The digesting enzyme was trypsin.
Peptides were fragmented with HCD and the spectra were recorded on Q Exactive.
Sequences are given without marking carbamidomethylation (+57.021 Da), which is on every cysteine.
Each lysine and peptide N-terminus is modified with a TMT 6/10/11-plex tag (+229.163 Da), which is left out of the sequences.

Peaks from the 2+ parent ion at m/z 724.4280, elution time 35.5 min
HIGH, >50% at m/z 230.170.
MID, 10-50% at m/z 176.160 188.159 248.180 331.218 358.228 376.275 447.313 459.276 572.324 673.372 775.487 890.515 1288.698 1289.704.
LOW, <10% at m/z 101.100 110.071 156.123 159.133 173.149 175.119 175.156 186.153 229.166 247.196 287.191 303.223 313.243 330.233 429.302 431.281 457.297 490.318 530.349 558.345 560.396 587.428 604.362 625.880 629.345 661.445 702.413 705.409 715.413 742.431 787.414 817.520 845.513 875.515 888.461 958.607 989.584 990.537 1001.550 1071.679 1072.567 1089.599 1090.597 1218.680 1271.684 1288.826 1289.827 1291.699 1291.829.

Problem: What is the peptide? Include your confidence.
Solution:
  TQVN(+0.98)NTIAK (secure, 99%)

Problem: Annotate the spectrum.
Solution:
230.170,cleaved tag
376.275,y1+
673.372,b4+
775.487,y5+
459.276,b2+
447.313,y2+
331.218,b1+
890.515,y6+
558.345,b3+
888.461,b6+
303.223,a1+
560.396,y3+
530.349,a3+
787.414,b5+
661.445,y4+
1001.550,b7+
431.281,a2+
429.302,y2-H2O+
989.584,y7+

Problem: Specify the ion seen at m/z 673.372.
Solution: m/z 673.372: b4+, the first 4 residues (TQVN), charge 1+.

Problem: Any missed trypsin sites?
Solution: No.

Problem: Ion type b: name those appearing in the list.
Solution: b1, b2, b3, b4, b5, b6 and b7.